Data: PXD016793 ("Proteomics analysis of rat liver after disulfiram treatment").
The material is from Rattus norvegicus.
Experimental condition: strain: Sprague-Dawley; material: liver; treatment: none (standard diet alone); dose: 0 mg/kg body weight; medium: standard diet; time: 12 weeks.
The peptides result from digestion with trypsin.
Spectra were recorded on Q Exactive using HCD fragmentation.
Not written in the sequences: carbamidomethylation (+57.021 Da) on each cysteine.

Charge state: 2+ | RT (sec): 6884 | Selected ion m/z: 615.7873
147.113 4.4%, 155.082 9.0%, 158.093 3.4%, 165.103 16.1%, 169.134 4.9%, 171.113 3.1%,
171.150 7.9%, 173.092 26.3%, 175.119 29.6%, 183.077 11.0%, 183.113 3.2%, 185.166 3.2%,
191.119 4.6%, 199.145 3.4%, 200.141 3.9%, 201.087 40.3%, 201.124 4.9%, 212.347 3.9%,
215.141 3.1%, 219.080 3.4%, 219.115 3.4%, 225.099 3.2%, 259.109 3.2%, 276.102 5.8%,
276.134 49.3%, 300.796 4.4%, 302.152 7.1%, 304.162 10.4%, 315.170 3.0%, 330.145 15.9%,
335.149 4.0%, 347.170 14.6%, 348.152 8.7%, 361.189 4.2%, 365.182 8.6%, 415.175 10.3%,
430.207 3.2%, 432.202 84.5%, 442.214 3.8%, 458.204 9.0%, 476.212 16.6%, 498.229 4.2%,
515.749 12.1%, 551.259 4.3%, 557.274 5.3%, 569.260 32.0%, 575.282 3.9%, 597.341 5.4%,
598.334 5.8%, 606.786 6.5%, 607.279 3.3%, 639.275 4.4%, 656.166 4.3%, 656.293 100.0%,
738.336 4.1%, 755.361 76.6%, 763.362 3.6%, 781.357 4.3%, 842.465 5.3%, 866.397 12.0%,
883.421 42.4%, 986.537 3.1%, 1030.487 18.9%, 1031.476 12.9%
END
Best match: EAFQVSHPCR (0.99)
Modified residues: only the fixed ones | Monoisotopic mass: 1229.5611 Da | Precursor error: -0.9 ppm | Share of listed intensity explained: 79% | Cleavages seen: 8 of 9 | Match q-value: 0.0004 | Species: Rattus norvegicus | Observed mass: 1229.560 Da | Residues the ladder does not order: E1-A2
Labelled peaks:
175.119  y1
335.149  y2
432.202  y3
569.260  y4
656.293  y5
755.361  y6
883.421  y7
442.214  y7 2+
1030.487  y8
515.749  y8 2+
201.087  b2
348.152  b3
476.212  b4
575.282  b5
158.093  y1-NH3
415.175  y3-NH3
738.336  y6-NH3
866.397  y7-NH3
183.077  b2-H2O
330.145  b3-H2O
458.204  b4-H2O
557.274  b5-H2O
781.357  b7-H2O
173.092  a2
606.786  p-H2O 2+
607.279  p-NH3 2+
191.119  AF-CO internal
219.115  AF internal
225.099  SH internal
276.134  FQ internal
347.170  AFQ internal